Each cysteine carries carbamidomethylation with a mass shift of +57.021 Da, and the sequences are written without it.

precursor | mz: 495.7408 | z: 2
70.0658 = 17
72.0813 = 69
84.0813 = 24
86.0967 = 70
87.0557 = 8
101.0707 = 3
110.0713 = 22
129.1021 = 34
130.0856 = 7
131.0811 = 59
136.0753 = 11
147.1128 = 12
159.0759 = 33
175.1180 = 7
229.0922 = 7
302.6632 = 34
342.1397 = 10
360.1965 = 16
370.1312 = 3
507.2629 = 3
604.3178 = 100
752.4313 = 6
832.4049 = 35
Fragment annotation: {"175.1180": "y1 +R", "360.1965": "y4 +GGA", "507.2629": "y5 +F", "604.3178": "y6 +P", "302.6632": "y6++", "832.4049": "y9 +GGN", "159.0759": "b2 +SA", "370.1312": "b5-NH3", "131.0811": "a2", "229.0922": "internal GGN", "70.0658": "imm P", "87.0557": "imm N"}
Sequences that fit:
- SAGGNPFGGAR (0.99)
Share of listed intensity explained: 55%; Cleavages seen: 5 of 10; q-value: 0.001; Taxon: Pseudomonas putida; Stretches of unproven order: S1-A2, G3-N5, G8-A10

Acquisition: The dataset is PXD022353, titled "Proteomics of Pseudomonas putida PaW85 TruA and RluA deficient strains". The biological source of the sample is Pseudomonas putida KT2440. Recorded for this sample: strain: PaW85 (KT2440 isogenic); material: whole cells; genotype: wild type; medium: M9 glucose + casamino acids; time: mid-log phase. Protease used: trypsin. The data come from LTQ Orbitrap XL.